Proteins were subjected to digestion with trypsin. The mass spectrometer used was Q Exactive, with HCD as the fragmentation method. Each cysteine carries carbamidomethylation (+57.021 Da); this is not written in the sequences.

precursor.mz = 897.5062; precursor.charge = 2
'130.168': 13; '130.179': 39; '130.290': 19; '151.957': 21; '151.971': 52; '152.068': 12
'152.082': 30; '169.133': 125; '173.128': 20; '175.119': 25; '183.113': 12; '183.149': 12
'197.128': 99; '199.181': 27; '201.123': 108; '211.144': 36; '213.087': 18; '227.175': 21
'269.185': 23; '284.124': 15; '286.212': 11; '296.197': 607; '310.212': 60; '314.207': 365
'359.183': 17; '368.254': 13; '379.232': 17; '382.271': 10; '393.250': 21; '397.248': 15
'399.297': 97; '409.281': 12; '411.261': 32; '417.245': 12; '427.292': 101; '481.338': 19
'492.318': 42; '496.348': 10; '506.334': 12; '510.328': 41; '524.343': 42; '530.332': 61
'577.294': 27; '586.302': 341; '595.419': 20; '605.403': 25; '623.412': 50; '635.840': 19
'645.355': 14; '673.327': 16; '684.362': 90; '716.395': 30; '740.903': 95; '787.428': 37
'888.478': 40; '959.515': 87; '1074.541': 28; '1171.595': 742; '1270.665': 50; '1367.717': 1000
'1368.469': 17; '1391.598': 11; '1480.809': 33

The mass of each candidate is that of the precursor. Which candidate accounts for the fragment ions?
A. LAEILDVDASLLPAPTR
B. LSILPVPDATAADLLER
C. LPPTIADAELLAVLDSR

Selected: B, LSILPVPDATAADLLER. b and y ions with a match: 2 for A, 22 for B and 2 for C.

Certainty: 99%
Ion assignments:
mz,ion
175.119,y1
417.245,y3
530.332,y4
645.355,y5
716.395,y6
787.428,y7
888.478,y8
959.515,y9
1074.541,y10
1171.595,y11
586.302,y11++
1270.665,y12
635.840,y12++
1367.717,y13
684.362,y13++
1480.809,y14
740.903,y14++
201.123,b2
314.207,b3
427.292,b4
524.343,b5
623.412,b6
577.294,y11-H2O++
183.113,b2-H2O
296.197,b3-H2O
409.281,b4-H2O
506.334,b5-H2O
605.403,b6-H2O
173.128,a2
286.212,a3
399.297,a4
496.348,a5
595.419,a6
169.133,internal-PV-CO
183.149,internal-LP-CO
197.128,internal-PV
199.181,internal-IL-CO
211.144,internal-LP
213.087,internal-PD
227.175,internal-IL
284.124,internal-PDA
310.212,internal-LPV
411.261,internal-SILP